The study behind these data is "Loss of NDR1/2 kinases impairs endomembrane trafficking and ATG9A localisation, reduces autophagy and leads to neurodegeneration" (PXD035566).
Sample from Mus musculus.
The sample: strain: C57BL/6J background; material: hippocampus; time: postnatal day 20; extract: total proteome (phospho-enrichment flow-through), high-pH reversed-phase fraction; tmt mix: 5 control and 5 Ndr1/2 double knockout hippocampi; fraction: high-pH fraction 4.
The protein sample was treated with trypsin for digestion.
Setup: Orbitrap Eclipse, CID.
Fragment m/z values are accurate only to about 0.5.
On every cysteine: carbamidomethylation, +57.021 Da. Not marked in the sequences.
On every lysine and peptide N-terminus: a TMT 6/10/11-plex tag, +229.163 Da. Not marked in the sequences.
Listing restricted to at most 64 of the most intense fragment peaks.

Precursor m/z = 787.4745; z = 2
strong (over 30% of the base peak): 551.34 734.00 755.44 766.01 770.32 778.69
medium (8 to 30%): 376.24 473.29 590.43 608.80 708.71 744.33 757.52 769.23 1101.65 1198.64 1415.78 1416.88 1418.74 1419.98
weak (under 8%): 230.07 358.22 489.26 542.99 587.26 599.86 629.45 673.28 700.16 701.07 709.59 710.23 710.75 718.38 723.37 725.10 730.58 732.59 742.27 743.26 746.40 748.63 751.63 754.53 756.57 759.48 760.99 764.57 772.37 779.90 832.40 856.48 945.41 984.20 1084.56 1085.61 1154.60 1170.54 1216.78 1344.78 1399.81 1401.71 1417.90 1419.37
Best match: QDRINQTIK [firm]
Error: -0.6 ppm
Share of listed intensity explained: 36%
Bonds covered: 8 of 8
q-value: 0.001
Observed mass: 1572.934 Da
Residues whose order the peaks leave open: none
Ions assigned:
y1: 376.24
b2 or y6^2+: 473.29
y2: 489.26
y7^2+: 551.34
y3: 590.43
y8^2+: 608.80
b3: 629.45
y4: 718.38
b4: 742.27
p-18^2+: 778.69
y5: 832.40
b5: 856.48
y7-17: 1084.56
b7: 1085.61
y7: 1101.65
b8: 1198.64
y8: 1216.78